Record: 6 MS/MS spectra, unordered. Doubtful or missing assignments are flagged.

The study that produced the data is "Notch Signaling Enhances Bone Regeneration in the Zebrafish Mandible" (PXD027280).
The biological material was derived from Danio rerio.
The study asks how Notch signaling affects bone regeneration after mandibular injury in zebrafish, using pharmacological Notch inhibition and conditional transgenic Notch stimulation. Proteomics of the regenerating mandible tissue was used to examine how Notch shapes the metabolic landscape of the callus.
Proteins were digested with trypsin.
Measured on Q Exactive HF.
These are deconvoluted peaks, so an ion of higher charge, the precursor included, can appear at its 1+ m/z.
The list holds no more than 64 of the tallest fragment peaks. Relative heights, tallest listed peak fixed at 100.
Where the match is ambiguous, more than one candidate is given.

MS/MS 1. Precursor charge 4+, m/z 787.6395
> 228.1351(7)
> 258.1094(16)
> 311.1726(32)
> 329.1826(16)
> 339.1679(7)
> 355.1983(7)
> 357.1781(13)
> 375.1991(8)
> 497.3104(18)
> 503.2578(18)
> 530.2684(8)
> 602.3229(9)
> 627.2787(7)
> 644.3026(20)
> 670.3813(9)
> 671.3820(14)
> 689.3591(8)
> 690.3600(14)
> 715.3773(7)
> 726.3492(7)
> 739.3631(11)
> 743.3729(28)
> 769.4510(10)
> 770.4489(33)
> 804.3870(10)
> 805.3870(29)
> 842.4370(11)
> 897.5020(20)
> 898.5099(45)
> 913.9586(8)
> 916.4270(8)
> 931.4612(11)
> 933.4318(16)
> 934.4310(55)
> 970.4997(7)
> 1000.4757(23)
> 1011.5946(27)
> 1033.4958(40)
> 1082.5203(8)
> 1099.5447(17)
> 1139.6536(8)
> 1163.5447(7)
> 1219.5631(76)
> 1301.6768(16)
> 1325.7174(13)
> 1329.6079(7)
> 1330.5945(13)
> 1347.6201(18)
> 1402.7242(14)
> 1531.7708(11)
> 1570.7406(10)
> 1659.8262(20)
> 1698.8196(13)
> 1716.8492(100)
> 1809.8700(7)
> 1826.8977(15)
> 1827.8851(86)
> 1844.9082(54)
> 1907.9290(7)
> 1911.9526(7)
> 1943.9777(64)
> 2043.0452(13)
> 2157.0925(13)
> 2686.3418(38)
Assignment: EAGVPDGLFNVVQGGAETGSLLC(+57.02)H(+57.02)HPMVAK
Posterior probability: 10%
Could also be: EAGVPDGLFNVVQGGAETGSLLC(+57.02)HH(+57.02)PMVAK (prob. 10%); EAGVPDGLFNVVQGGAETGSLLC(+57.02)HHPM(+57.02)VAK (prob. 10%)
Ions assigned (first sequence): {"b3": 258.11, "a4": 329.18, "b4-H2O": 339.17, "b4": 357.18, "y13(3+)": 503.26, "b8": 739.36, "b10": 1000.48, "b11-NH3": 1082.52, "b11": 1099.54}

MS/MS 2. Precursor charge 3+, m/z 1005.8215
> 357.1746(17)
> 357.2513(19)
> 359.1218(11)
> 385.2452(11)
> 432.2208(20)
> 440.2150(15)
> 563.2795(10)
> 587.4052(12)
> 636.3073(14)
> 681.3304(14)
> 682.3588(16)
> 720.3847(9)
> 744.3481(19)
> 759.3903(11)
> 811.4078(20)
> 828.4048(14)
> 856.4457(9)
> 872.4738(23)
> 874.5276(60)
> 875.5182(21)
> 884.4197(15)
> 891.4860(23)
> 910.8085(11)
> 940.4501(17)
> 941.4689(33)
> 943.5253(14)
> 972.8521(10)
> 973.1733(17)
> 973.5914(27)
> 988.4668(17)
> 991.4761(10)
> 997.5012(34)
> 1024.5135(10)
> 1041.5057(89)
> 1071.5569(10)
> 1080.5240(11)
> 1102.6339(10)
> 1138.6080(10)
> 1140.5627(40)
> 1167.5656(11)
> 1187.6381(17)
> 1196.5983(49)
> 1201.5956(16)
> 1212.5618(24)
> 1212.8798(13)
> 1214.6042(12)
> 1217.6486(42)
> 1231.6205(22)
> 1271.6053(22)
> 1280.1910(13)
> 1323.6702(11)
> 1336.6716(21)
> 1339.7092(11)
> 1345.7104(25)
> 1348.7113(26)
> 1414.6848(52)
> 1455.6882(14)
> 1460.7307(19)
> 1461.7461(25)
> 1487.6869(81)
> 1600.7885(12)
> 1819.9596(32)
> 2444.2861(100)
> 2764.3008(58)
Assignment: HISDDIFLTTAEAISEMVTEEHLAEGR isolated at M+1
Posterior probability: 99%
Ions assigned: {"y4": 432.22, "b10-H2O(2+)": 563.28, "y11(2+)": 636.31, "b6": 681.33, "y6": 682.36, "y13(2+)": 744.35, "y7": 811.41, "b7": 828.40, "y8": 940.45, "b8": 941.47, "b9-H2O": 1024.51, "y9": 1041.51, "y10": 1140.56, "y21(2+)": 1167.57, "b11-H2O": 1196.60, "b11": 1214.60, "y11": 1271.61, "b13": 1414.68, "y13": 1487.69, "y14": 1600.79, "y25": 2764.30}

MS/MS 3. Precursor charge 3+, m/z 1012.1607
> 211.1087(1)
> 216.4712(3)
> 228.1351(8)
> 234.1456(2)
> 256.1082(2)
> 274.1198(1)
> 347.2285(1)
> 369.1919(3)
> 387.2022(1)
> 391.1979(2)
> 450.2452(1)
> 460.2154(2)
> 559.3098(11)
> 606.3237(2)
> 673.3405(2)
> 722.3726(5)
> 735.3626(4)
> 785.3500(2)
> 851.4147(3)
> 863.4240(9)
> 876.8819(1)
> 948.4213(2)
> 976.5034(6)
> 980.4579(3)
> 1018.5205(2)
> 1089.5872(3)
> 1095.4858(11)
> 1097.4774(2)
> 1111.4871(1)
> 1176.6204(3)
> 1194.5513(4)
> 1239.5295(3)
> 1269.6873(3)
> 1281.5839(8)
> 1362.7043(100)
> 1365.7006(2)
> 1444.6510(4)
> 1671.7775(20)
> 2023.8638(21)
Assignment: PNFFEVFVDAPKEDFYLQLMSQNQK
Posterior probability: 35%
Ions assigned: {"b7-H2O": 863.42, "y8": 976.50, "y9": 1089.59}

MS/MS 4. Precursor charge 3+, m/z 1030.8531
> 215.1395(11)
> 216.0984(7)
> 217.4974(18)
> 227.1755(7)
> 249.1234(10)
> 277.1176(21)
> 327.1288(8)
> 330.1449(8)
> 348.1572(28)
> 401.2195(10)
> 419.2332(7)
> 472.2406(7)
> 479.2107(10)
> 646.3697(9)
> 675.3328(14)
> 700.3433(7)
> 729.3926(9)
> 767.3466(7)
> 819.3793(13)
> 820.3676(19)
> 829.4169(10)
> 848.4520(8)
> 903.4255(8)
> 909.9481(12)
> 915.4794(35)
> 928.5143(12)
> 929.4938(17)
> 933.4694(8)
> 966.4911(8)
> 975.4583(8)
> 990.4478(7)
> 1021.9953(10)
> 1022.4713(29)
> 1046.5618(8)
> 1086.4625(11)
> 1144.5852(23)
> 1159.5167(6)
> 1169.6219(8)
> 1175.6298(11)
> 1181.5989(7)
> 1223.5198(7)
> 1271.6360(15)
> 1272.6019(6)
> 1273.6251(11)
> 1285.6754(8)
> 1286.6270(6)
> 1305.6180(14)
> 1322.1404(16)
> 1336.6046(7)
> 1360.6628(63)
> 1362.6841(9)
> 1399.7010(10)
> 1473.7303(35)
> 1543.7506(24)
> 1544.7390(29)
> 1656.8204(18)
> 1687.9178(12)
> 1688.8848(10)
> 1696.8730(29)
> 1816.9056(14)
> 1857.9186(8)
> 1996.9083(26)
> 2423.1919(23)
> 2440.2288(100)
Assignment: EFAVTTPADN(+0.98)SVSILGSDDATTC(+57.02)HLVVLR isolated at M+1
Posterior probability: 45%
Could also be: EFAVTTPADNSVSILGSDDATTC(+57.02)HLVVLR isolated at M+2 (prob. 40%)
Ions assigned (first sequence): {"a2": 249.12, "b2": 277.12, "b3-H2O": 330.14, "b3": 348.16, "y12(2+)": 700.34, "y24(2+)": 1271.64, "y25(2+)": 1322.14, "y26-H2O(2+)": 1362.68, "y12": 1399.70, "y14": 1543.75, "y15": 1656.82, "y23-H2O": 2423.19}

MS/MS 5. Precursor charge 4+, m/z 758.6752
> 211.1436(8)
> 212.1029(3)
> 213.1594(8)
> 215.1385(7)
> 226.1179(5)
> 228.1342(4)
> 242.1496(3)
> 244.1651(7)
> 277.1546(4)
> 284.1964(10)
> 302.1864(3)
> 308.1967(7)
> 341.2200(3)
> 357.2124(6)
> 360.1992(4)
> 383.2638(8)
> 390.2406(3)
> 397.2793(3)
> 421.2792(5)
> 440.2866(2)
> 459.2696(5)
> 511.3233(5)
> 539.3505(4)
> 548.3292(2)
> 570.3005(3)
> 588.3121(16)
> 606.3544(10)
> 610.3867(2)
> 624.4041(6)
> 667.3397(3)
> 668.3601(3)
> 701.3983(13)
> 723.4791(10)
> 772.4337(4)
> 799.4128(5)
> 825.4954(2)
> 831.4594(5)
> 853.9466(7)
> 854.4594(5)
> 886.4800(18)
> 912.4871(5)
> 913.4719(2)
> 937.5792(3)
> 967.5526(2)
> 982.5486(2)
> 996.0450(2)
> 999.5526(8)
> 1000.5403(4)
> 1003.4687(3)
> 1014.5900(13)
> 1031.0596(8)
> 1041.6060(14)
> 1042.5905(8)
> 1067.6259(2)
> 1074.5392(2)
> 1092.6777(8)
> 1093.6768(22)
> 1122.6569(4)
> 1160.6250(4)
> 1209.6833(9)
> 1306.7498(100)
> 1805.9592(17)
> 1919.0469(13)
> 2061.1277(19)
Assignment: unassigned

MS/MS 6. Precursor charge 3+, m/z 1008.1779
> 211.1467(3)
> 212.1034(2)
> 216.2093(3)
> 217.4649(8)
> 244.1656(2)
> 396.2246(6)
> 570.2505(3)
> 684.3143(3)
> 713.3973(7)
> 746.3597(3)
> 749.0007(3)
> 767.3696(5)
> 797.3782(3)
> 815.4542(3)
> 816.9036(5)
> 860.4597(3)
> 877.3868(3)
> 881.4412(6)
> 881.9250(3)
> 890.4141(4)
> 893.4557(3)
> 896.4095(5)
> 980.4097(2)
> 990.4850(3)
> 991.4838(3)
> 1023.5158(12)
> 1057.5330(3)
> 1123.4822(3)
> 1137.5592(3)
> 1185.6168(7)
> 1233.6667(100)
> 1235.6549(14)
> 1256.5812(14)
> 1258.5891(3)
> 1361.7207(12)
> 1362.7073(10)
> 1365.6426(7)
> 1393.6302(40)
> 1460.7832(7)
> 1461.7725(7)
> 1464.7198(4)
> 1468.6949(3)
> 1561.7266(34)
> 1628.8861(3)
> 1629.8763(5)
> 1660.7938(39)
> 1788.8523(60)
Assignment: ALEEELDRNADHPAVQPIYFPQELAR isolated at M+1
Posterior probability: 90%
Ions assigned: {"int(PAVQ)": 396.22, "y6": 713.40, "y7": 860.46, "b18-NH3(2+)": 991.48, "y8": 1023.52, "y10": 1233.67, "b11": 1256.58, "b22-H2O(2+)": 1258.59, "y11": 1361.72, "a12": 1365.64, "b12": 1393.63, "y12": 1460.78, "b14": 1561.73, "y14": 1628.89, "y14 isotope": 1629.88, "b15": 1660.79, "b16": 1788.85}